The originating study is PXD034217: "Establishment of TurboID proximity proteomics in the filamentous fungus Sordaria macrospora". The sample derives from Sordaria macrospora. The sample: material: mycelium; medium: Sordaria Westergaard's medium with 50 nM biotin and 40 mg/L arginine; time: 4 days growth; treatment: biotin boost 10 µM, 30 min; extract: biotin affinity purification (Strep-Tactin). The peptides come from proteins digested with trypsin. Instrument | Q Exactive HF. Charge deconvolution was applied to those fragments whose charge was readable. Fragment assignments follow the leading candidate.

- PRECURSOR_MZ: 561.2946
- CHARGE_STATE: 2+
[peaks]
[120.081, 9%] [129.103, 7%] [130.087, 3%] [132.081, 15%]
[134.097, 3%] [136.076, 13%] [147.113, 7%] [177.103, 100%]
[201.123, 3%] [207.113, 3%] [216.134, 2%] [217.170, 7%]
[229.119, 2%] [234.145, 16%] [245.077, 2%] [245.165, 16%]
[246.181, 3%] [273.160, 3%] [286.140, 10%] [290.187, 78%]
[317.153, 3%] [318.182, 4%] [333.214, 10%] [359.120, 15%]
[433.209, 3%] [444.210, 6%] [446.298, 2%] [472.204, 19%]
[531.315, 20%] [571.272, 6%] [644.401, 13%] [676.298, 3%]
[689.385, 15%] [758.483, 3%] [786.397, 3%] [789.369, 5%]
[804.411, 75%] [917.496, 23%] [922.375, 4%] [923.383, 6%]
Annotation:
a1	177.103
a2	290.187
y7	804.411
y8	917.496
internal-LDEN	472.204
y2	234.145
internal-DEN	359.120
y6	689.385
y3	333.214
immonium F	120.081
y1	147.113
y1-H2O	129.103
b2	318.182
b5	676.298
internal-LD-CO	201.123
y1-NH3	130.087
y7-H2O	786.397
b3	433.209
y4	446.298
internal-LD	229.119
internal-DE	245.077
y2-H2O	216.134
Shortlist:
- (+57.02)-FLDENLVSK | 80%
- something else | 20%